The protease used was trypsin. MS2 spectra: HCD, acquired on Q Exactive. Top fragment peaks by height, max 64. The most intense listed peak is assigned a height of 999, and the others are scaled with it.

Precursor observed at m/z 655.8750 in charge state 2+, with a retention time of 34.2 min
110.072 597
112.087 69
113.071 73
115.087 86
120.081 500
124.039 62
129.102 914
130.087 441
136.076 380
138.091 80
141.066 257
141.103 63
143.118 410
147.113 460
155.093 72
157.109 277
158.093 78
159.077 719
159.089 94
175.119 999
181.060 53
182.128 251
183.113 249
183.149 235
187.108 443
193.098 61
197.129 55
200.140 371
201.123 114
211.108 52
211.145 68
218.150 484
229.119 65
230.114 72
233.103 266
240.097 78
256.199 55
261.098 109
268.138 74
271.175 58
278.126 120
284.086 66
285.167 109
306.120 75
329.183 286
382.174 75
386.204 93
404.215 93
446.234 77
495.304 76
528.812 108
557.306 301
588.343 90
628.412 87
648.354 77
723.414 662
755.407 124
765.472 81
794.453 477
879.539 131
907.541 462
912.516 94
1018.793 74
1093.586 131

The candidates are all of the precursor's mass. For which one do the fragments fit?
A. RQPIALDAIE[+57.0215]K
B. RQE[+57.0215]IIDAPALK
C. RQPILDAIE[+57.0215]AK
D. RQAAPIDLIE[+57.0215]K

Candidate C.

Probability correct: 0.90
Peak assignments: 112.09 = immonium R-17; 129.10 = y1-18; 130.09 = y1-17; 147.11 = y1; 200.14 = y2-18; 201.12 = y2-17; 218.15 = y2; 268.14 = b2-17; 285.17 = b2; 386.20 = y3-18; 404.22 = y3; 495.30 = b4; 588.34 = y5; 723.41 = b6; 794.45 = b7; 879.54 = a8; 907.54 = b8